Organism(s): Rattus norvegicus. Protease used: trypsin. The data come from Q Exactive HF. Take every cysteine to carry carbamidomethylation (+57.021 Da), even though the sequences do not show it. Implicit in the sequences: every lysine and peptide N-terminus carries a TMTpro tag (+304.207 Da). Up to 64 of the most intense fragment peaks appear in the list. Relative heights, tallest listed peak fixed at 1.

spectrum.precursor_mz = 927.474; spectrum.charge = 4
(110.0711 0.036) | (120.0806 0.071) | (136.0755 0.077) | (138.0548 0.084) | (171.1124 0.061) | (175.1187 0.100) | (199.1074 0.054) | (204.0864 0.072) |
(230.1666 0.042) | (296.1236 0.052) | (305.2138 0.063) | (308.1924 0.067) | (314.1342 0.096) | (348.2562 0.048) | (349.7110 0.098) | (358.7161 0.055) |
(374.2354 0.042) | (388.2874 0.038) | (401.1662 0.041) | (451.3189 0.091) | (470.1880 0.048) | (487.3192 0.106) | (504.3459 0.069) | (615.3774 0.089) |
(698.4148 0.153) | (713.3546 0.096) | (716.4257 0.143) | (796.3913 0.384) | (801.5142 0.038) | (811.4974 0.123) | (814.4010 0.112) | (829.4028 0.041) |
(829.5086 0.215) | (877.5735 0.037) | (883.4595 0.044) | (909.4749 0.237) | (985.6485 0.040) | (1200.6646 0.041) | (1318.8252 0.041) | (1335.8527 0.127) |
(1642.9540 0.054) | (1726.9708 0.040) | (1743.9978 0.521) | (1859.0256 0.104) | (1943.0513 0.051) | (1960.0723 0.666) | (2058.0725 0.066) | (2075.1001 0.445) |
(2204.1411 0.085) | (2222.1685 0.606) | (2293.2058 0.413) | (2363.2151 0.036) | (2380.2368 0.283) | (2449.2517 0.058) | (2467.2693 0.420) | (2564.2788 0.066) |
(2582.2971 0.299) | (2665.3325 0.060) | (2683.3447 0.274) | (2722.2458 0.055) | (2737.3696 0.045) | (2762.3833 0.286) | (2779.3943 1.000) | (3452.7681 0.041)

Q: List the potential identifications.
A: S[Phospho]LQTLPTDSSAFDTDTFCPPRPKPLAR - secure

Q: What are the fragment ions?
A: F immonium at 120.0806; int PT-CO at 171.1124; y1 at 175.1187; int PT at 199.1074; int PTD-H2O at 296.1236; whole tag at 305.2138; int PTD at 314.1342; int PTDS at 401.1662; b2-H3PO4 at 487.3192; b3-H3PO4 at 615.3774; b3 at 713.3546; b4-H3PO4 at 716.4257; b4-H2O at 796.3913; b4 at 814.4010; b5-H3PO4 at 829.5086; b5-H2O at 909.4749; y6 at 985.6485; y9-NH3 at 1318.8252; y9 at 1335.8527; y11 at 1642.9540; y12-NH3 at 1726.9708; y12 at 1743.9978; y13 at 1859.0256; y14-NH3 at 1943.0513; y14 at 1960.0723; y15-NH3 at 2058.0725; y15 at 2075.1001; y16-H2O at 2204.1411; y16 at 2222.1685; y17 at 2293.2058; y18-NH3 at 2363.2151; y18 at 2380.2368; y19-H2O at 2449.2517; y19 at 2467.2693; y20-H2O at 2564.2788; y20 at 2582.2971; y21-H2O at 2665.3325; y21 at 2683.3447; b21 at 2722.2458; y22-H2O at 2762.3833

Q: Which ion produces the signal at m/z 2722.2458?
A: m/z 2722.2458 represents b21, namely the first 21 residues (SLQTLPTDSSAFDTDTFCPPR), charge 1+.

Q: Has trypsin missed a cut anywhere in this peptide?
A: No missed cleavages.

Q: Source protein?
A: Mitochondrial dynamics protein MID51 (Mief1, Q5XIS8), residues 94 to 120 (not unique: other genes encoding it, 1).